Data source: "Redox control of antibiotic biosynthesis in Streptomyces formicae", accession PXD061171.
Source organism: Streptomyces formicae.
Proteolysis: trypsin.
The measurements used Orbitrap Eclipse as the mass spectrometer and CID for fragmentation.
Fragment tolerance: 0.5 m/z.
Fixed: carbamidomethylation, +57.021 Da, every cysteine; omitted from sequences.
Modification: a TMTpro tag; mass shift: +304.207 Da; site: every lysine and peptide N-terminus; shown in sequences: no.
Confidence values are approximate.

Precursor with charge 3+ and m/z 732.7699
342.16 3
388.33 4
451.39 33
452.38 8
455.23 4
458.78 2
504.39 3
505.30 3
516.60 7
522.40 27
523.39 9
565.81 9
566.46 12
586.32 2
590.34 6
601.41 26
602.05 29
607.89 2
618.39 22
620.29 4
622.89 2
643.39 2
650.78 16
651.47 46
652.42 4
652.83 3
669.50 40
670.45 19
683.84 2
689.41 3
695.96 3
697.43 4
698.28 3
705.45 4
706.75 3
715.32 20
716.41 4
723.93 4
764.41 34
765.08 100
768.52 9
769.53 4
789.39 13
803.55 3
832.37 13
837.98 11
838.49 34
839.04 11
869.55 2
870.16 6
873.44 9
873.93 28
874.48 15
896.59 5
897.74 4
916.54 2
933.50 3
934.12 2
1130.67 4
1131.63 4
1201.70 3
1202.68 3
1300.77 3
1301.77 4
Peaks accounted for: y1 +K (451.39); y2 +A (522.40); y3 +F (669.50); y4 +V (768.52); y5 +Q (896.59); y10++ (697.43); b4 (803.55); b5 +I (916.54); b7 +DV (1130.67); b7++ (565.81); b8 +A (1201.70); b8++ (601.41); b9 +V (1300.77); b9++ (650.78); b10++ +Q (715.32); b11++ +V (764.41); b12++ +F (837.98); b13++ +A (873.93); y2-H2O (504.39); y1 M+1 (452.38); y2 M+1 (523.39); y3 M+1 (670.45); y4 M+1 (769.53)
Proposed sequence: EQQIIDVAVQVFAK 0.99
Modifications: only the fixed ones; Molecular formula: C88[13C]14H168N20[15N]4O28; Theoretical neutral mass: 2195.2811 Da; Precursor error: +3.1 ppm; Bonds covered: 9 of 13; Protein: Transcriptional regulator, TetR family (KY5_2838c, A0A291Q8L0); Taxon: Streptomyces formicae; Order not shown by the fragments: E1-I4, D6-V7